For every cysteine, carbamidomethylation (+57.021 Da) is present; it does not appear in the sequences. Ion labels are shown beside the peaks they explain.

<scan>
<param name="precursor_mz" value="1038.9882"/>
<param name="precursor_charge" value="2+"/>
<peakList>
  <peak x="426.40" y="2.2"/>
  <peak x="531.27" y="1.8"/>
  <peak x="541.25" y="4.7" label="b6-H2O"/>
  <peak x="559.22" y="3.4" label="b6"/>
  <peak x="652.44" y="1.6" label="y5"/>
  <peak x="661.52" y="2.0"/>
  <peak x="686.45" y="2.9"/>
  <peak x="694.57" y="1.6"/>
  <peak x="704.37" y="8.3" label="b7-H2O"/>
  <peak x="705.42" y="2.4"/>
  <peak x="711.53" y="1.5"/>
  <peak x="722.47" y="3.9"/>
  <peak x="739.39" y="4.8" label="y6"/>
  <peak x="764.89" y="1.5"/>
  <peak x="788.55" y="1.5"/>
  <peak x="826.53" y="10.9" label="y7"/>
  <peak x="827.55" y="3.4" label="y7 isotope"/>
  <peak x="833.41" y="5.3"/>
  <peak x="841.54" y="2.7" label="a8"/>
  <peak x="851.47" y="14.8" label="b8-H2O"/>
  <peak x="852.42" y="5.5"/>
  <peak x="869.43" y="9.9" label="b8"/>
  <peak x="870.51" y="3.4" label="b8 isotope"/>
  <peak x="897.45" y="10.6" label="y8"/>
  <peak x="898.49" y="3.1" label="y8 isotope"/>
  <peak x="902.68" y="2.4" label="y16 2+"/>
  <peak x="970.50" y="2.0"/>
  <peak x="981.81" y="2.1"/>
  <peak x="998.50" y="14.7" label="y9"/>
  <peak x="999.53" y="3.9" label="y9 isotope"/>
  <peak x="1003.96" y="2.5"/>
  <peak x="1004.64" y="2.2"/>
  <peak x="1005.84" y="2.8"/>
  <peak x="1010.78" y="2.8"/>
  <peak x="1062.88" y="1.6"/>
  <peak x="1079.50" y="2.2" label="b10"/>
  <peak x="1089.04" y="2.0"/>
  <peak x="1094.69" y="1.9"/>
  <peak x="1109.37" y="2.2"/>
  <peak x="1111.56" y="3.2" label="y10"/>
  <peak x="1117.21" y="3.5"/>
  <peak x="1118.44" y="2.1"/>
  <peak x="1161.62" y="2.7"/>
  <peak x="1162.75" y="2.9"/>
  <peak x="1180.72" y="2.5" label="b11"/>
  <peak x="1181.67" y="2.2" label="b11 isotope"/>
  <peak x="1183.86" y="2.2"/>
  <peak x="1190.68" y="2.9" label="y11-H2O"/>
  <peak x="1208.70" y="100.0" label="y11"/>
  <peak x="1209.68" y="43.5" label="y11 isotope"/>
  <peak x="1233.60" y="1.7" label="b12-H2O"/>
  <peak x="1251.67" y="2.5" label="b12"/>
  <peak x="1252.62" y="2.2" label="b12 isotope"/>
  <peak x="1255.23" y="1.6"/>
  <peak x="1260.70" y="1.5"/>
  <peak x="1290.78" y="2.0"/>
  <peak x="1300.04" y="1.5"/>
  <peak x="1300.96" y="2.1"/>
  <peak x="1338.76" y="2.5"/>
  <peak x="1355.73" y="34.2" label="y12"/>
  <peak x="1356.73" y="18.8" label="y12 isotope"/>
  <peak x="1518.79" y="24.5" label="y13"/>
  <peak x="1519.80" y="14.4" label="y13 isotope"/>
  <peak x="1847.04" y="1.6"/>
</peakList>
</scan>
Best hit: N(deam)GTDGIYFPLTASSCLFGR, probability 90%
Chemical formula: C92H137N23O30S
Precursor mass error: -0.2 ppm
Intensity explained: 82%
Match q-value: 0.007
Neutral mass: 2075.962 Da

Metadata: Material from Gallus gallus was analysed. Enzyme: trypsin. For these measurements the instrument was LTQ Orbitrap Velos. Fragment masses are of low resolution, good to about 0.5 m/z.